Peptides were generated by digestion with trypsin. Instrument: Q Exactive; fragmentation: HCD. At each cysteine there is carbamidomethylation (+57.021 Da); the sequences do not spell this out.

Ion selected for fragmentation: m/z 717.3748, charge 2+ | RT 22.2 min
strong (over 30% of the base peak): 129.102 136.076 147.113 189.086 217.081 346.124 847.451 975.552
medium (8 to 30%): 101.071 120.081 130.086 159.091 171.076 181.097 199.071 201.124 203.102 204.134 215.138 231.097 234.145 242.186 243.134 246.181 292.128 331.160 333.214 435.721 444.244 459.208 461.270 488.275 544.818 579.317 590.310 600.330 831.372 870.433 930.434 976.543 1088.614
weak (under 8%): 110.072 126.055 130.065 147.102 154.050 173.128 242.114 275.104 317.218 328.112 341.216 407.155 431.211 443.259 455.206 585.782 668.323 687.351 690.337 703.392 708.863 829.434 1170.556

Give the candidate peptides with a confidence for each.
SEELKGSLEQSVK
ID confidence: 99%

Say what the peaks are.
immonium Q 101.071
y(1)-H2O 129.102
y(1)-NH3 130.086
y(1) 147.113
int. SL-CO 173.128
a(2) 189.086
b(2)-H2O 199.071
int. SL 201.124
int. EL-CO 215.138
b(2) 217.081
int. LK 242.186
int. EL 243.134
y(2) 246.181
b(3)-H2O 328.112
y(3) 333.214
b(3) 346.124
a(4) 431.211
y(4)-H2O 443.259
y(4)-NH3 444.244
b(4) 459.208
y(4) 461.270
y(9)++ 488.275
y(10)++ 544.818
b(11)-H2O++ 585.782
y(5) 590.310
y(11)-H2O++ 600.330
y(6) 703.392
prec-NH3++ 708.863
y(8)-H2O 829.434
y(8) 847.451
y(9) 975.552
b(11)-H2O 1170.556

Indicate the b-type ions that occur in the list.
b2, b3 and b4.

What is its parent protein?
Apolipoprotein A-I (LOC106577499, A0A1S3N6U9), residues 160 to 172; the same sequence is also encoded elsewhere (other genes: 3).

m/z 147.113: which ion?
The peak at m/z 147.113 is the ion y(1), which here means the last residue (K), charge 1+.

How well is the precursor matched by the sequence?
Since the calculated m/z is 717.3777, the error works out to -4.1 ppm.